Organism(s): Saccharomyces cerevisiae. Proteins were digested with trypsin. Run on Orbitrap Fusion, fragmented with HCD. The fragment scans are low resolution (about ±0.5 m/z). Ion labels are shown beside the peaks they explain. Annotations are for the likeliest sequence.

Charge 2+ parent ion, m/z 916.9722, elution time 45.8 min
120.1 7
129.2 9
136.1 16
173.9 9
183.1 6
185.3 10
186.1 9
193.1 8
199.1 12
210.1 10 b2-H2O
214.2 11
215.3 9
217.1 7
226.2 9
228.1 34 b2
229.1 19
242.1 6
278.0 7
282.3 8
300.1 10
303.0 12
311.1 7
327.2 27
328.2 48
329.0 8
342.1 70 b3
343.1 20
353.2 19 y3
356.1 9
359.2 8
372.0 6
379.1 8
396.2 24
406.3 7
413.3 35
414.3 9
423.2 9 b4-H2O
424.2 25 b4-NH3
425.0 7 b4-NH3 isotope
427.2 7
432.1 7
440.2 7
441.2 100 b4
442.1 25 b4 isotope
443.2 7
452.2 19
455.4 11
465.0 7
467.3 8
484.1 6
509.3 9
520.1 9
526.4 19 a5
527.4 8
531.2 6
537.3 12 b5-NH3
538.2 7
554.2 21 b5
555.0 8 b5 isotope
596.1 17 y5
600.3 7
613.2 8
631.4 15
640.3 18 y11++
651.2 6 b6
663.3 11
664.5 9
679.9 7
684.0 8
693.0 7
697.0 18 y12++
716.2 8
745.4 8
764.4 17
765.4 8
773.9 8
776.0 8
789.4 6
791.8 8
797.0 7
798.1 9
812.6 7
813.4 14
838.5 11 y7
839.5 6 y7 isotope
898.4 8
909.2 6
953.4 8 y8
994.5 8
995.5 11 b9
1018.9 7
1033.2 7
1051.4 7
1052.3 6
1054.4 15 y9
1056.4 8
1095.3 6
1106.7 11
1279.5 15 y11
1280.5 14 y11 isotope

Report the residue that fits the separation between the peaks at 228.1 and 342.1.
The gap equals 114.0 and corresponds to asparagine (N), which has a residue mass of 114.0.

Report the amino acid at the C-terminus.
Arginine [R].

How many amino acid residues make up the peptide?
It contains 16 residues.

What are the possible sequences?
INNVLPQTDIENEAPR[Label:13C(6)15N(4)]
Chance of being right: 99%

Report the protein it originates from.
Chromatin structure-remodeling complex protein RSC58 (RSC58, Q07979), residues 228 to 243.

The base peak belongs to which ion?
The peak at m/z 441.2 comes from b4, that is, the first 4 residues (INNV), charge 1+.